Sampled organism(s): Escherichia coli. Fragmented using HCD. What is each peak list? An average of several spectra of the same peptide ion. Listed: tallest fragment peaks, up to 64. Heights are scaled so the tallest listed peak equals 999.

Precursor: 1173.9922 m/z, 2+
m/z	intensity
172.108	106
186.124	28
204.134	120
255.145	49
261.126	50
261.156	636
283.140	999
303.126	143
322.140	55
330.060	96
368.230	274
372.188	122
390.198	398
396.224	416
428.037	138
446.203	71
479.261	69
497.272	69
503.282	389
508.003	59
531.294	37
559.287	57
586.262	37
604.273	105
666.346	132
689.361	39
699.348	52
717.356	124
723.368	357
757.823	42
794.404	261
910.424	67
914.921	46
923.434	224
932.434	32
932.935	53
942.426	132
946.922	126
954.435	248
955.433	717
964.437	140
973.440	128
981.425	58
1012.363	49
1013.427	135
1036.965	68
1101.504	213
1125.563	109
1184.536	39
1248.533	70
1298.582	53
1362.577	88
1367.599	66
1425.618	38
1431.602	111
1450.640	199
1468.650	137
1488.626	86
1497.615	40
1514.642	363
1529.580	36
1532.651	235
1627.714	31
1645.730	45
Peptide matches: {"SAYPGQITS[+79.9663]NM[+15.9949]FC[+57.0215]AGYLEGGK": "90%", "SAYPGQIT[+79.9663]SNM[+15.9949]FC[+57.0215]AGYLEGGK": "10%"}
Modified residues: phosphorylation on S9, oxidation on M11 and carbamidomethylation on C13; Matched intensity: 61%; Cleavages seen: 15 of 20; Residues whose order the peaks leave open: S1-Y3, P4-Q6, G20-K21
Assigned peaks for the leading candidate:
172.108	106	?
186.124	28	y2-18
204.134	120	y2
255.145	49	?
261.126	50	internal YP
261.156	636	y3
283.140	999	internal PGQ
303.126	143	?
322.140	55	b3
330.060	96	?
368.230	274	?
372.188	122	y4-18
390.198	398	y4
396.224	416	internal PGQI
428.037	138	?
446.203	71	internal YPGQ
479.261	69	?
497.272	69	internal PGQIT
503.282	389	y5
508.003	59	?
531.294	37	?
559.287	57	?
586.262	37	b6-18
604.273	105	b6
666.346	132	y6
689.361	39	a7
699.348	52	b7-18
717.356	124	b7
723.368	357	y7
757.823	42	?
794.404	261	y8
910.424	67	?
914.921	46	?
923.434	224	?
932.434	32	?
932.935	53	?
942.426	132	?
946.922	126	?
954.435	248	y9
955.433	717	?
964.437	140	y18-98^2
973.440	128	?
981.425	58	y18-64^2
1012.363	49	?
1013.427	135	y18^2
1036.965	68	?
1101.504	213	y10
1125.563	109	?
1184.536	39	y11-64
1248.533	70	y11
1298.582	53	y12-64
1362.577	88	y12
1367.599	66	?
1425.618	38	?
1431.602	111	y13-98
1450.640	199	?
1468.650	137	?
1488.626	86	?
1497.615	40	?
1514.642	363	?
1529.580	36	y13
1532.651	235	y14-98
1627.714	31	?
1645.730	45	y15-98